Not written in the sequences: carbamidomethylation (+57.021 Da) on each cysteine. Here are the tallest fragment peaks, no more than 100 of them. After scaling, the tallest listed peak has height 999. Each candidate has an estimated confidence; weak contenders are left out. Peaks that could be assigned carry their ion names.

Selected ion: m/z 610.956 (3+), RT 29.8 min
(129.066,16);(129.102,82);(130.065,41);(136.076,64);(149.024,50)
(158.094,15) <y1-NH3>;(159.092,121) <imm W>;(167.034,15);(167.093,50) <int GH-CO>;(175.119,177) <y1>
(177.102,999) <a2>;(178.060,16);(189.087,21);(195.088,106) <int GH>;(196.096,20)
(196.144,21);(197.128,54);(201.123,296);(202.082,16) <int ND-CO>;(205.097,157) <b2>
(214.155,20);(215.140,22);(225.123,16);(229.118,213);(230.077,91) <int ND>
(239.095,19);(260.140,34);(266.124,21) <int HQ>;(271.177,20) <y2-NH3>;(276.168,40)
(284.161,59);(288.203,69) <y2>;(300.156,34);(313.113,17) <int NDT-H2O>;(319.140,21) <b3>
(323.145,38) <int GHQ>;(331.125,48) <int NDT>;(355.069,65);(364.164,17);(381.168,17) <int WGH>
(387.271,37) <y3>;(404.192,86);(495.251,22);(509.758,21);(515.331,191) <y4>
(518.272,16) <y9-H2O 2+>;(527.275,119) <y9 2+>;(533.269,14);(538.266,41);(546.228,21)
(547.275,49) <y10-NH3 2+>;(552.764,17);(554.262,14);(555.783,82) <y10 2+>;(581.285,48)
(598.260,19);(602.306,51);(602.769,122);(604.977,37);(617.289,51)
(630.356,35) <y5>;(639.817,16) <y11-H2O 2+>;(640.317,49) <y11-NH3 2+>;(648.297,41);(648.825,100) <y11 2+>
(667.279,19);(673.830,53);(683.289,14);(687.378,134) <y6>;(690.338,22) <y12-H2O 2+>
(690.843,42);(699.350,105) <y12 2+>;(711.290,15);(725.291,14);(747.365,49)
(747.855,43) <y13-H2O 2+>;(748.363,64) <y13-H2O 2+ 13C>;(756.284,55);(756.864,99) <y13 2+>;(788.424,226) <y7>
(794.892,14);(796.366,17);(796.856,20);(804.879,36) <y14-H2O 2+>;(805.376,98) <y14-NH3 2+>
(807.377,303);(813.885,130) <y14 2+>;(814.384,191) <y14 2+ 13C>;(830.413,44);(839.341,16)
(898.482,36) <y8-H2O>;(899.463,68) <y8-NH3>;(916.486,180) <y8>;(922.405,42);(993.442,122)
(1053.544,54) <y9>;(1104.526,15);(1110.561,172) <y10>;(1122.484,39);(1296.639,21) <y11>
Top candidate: GFNDTWGHQTGDQVIR - 0.99
Mods: none
Monoisotopic mass: 1829.8445 Da
Share of listed intensity explained: 61%
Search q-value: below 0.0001
Protein: diguanylate cyclase (dgcB, A0A0H3CAN8)
Location: 224-239
Protein's organism: Caulobacter vibrioides
Measured neutral mass: 1829.846 Da
Stretches of unproven order: G1-F2
Probable co-eluting peptide: QIEILEDGGKVDQETR, charge 3, m/z 610.65; its peaks: y2 276.168, y4 533.269, y5 648.297, y6 747.365, y10 1104.526

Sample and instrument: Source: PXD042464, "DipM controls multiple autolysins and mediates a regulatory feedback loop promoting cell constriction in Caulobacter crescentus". The sample comes from Caulobacter vibrioides. Conditions of this sample: strain: NA1000 derivative; material: cells; extract: anti-FLAG co-immunoprecipitation after formaldehyde crosslinking. Protein cleavage by trypsin. Measured on Q Exactive Plus (HCD).